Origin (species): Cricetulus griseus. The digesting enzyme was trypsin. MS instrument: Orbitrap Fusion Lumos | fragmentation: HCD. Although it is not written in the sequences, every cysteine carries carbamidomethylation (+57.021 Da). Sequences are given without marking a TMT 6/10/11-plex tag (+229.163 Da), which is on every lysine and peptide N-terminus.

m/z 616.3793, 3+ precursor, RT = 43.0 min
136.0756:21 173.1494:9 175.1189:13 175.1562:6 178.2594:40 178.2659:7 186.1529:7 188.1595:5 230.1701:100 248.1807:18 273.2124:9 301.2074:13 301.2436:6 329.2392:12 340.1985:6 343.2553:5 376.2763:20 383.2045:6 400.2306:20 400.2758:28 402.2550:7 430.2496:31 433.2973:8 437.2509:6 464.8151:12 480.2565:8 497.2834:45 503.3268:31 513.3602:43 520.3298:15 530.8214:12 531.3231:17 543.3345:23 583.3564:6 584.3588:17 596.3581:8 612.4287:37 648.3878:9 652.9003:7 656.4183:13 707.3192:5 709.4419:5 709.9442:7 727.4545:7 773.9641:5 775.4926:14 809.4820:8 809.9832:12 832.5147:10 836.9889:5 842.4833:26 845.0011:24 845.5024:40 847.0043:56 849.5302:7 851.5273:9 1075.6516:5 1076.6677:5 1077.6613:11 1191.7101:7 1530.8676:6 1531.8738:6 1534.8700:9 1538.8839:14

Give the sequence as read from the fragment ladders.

Precursor (3+) at m/z 616.3793: neutral mass 1846.116 Da.

y ions in order from the C-terminus, measured from water plus a proton (19.018):
y1 376.2763: +357.2585 = K(+229.16)
y2 433.2973: +57.0210 = G
y3 520.3298: +87.0325 = S
y4 648.3878: +128.0580 = Q
y 1191.7101: +543.3223 = a gap consistent with K(+229.16) + W
What is left from the last y ion to MH+: 655.41 = unidentified residues

In the b series, reading runs from the N-terminus and begins at a proton (1.007):
b1 301.2074: +300.2001 = A with the terminal +229.16
b2 430.2496: +129.0422 = E
b3 543.3345: +113.0849 = L/I
b4 656.4183: +113.0838 = L/I
b5 727.4545: +71.0362 = A
b6 842.4833: +115.0288 = D

The complement of y 648.3878 lies 357.26 from b 842.4833: K(+229.16)

Match: AEIIADKQSGK, calculated mass 1846.113 Da. Caveat: nothing in these steps tells L from I.

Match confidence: confident
Marked peaks: 230.17 = intact tag, 273.21 = a1, 301.21 = b1, 376.28 = y1, 402.26 = a2, 430.25 = b2, 433.30 = y2, 503.33 = y5²⁺, 520.33 = y3, 543.33 = b3, 596.36 = y7²⁺, 648.39 = y4, 652.90 = y8²⁺, 656.42 = b4, 709.44 = y9²⁺, 709.94 = y9²⁺+i, 727.45 = b5, 773.96 = y10²⁺, 842.48 = b6, 1191.71 = y7